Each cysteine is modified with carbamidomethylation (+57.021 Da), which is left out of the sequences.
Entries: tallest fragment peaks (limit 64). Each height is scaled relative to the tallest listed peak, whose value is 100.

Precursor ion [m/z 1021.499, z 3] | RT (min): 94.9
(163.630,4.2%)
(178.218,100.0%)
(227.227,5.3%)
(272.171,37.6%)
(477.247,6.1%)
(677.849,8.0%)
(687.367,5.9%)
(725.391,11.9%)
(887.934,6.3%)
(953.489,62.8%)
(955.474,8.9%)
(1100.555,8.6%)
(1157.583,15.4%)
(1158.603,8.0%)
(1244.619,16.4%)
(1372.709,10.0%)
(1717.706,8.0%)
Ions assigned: 272.171 y2 +PR, 725.391 y6, 953.489 y8 +PM, 477.247 y8++, 1100.555 y9 +F, 1157.583 y10 +G, 1244.619 y11 +S, 1372.709 b11, 677.849 b11-H2O++
Top candidate: LTEK[+114.0429]QTEVETVMSEVSGFPMPQLDPR, fairly high, 90%
Modifications: a diglycine remnant of ubiquitin on K4
Chemical formula: C131H212N34O46S2
Calculated mass: 3061.4736 Da
Backbone bonds with an ion: 7 of 25
Taxon: Homo sapiens

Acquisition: This one is from Homo sapiens. The sample: strain: HEK293T; material: cells; genotype: mysterin ATPase mutant (K2426A/K2775A) overexpression; extract: K-ε-GG ubiquitin remnant peptide enrichment. Digestion: trypsin. Instrument used: Orbitrap Fusion Lumos. Fragmentation used: HCD.